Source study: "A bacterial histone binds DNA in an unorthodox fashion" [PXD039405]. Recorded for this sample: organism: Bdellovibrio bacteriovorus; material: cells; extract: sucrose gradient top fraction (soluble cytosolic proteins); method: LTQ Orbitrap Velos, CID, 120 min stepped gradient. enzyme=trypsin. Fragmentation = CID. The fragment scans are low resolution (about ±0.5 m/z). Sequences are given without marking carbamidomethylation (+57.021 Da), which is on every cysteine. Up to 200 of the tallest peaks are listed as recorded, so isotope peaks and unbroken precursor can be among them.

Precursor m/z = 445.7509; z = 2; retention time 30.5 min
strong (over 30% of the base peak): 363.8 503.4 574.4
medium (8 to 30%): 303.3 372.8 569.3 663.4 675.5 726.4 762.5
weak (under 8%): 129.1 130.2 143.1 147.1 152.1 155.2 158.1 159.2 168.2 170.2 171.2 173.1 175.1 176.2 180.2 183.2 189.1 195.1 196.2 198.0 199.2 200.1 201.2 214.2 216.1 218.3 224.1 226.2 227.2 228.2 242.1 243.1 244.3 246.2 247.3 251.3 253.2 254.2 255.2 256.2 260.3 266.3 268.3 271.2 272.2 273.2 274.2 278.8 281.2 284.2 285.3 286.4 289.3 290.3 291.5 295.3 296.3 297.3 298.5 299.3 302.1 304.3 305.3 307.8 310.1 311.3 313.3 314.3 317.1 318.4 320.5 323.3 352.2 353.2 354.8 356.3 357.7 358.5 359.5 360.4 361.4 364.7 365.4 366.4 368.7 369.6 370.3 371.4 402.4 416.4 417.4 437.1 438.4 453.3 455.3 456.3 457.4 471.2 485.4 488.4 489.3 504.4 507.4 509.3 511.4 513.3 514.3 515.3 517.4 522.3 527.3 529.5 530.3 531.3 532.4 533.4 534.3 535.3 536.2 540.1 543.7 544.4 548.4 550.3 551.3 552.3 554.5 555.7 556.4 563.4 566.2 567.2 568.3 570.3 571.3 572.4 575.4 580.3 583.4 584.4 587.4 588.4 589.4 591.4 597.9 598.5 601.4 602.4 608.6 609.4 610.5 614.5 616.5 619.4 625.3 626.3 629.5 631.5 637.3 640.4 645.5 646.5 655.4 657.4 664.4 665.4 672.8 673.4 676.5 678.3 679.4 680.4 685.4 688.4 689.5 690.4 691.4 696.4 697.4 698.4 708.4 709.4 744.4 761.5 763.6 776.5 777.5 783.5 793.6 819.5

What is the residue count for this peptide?
10 residues.

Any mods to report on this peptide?
Modifications to report: none.

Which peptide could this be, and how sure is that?
AGSTATLAAK
Assignment confidence: almost certain
Close rivals: none in contention

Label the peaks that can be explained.
y1 = 147.1, y2 = 218.3, y5 = 503.4, y6 = 574.4, y7 = 675.5, y8 = 762.5, y9 = 819.5, b2 = 129.1, b3 = 216.1, b4 = 317.1, b9 = 744.4, y7-H2O = 657.4, y8-H2O^2 = 372.8, b3-H2O = 198.0, b4-H2O = 299.3, b5-H2O = 370.3, b6-H2O = 471.2, b7-H2O = 584.4, b8-H2O = 655.4, b9-H2O = 726.4, b5-H2O+i = 371.4, y5+i = 504.4, y6+i = 575.4, y7+i = 676.5, y8+i = 763.6

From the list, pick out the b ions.
b2, b3, b4 and b9.

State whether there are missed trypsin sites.
Zero missed sites.

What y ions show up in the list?
y1, y2, y5, y6, y7, y8 and y9.